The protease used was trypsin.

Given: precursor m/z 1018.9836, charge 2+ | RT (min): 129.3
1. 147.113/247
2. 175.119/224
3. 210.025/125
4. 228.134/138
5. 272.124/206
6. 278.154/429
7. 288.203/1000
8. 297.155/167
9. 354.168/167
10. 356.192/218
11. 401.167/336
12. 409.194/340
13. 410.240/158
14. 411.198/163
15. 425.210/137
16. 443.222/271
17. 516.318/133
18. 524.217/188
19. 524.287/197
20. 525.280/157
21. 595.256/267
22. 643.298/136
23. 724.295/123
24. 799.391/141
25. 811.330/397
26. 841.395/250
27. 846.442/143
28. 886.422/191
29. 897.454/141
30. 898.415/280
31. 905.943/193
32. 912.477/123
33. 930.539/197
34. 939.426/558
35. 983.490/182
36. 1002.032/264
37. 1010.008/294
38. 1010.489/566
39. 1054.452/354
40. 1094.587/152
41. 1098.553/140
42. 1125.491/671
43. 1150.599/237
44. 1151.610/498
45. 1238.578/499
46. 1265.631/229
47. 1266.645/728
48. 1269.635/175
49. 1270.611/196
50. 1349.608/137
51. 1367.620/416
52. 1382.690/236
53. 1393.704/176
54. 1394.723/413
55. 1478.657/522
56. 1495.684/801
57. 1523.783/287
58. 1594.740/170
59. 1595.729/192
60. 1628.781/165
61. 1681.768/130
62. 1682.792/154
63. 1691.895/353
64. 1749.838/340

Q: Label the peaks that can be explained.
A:
y1 +K	147.113
y2 +M	278.154
y3 +M	409.194
y4 +D	524.217
y5 +A	595.256
y6 +E	724.295
y7 +S	811.330
y8 +K	939.426
y9 +D	1054.452
y10 +A	1125.491
y11 +L	1238.578
y12 +E	1367.620
y13 +Q	1495.684
y14 +V	1594.740
y15 +S	1681.768
y15²⁺	841.395
y16²⁺ +N	898.415
b4	356.192
b5 +S	443.222
b8 +VQE	799.391
b9 +L	912.477
b11 +AD	1098.553
b16	1628.781
y12-H2O	1349.608
y13-NH3	1478.657
b5-H2O	425.210
b6-H2O	524.287
internal-IN	228.134

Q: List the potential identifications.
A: AGINSVQELADKSEADMMK
Probability: 99%

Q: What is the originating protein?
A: DNA-directed RNA polymerase subunit alpha (rpoA, P66705), residues 269 to 287.

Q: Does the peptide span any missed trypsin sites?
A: The peptide has 1, after K12.